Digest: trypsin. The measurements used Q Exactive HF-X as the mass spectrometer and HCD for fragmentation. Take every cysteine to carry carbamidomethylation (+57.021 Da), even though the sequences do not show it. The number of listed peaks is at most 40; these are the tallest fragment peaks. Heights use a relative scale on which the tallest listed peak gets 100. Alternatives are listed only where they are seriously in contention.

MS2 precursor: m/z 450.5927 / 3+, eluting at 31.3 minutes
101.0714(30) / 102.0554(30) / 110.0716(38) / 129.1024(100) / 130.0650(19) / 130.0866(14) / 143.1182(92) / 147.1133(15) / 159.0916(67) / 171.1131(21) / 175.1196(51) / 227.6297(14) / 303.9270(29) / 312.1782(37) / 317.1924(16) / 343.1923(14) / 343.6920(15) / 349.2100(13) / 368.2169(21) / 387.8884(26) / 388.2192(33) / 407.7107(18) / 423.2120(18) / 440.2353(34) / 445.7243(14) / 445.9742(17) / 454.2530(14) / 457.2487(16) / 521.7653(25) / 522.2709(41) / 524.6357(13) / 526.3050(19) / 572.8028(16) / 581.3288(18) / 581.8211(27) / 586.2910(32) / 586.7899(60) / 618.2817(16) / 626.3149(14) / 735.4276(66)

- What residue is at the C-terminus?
  The residue is arginine (R).

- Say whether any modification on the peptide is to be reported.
  None to report.

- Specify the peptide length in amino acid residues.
  13 amino acid residues.

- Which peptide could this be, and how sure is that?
  GIQTSKPALHAAR (prob. 0.99)

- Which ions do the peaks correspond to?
  - imm(Q), 101.0714
- imm(H), 110.0716
- a2, 143.1182
- b2, 171.1131
- y1, 175.1196
- y4++, 227.6297
- y3, 317.1924
- y7++, 368.2169
- y4, 454.2530
- y10++, 526.3050
- y11-H2O++, 581.3288
- y11-NH3++, 581.8211
- y7, 735.4276

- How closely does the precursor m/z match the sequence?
  m/z calculated: 450.5931. Resulting error: -0.9 ppm.

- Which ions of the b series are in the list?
  b2.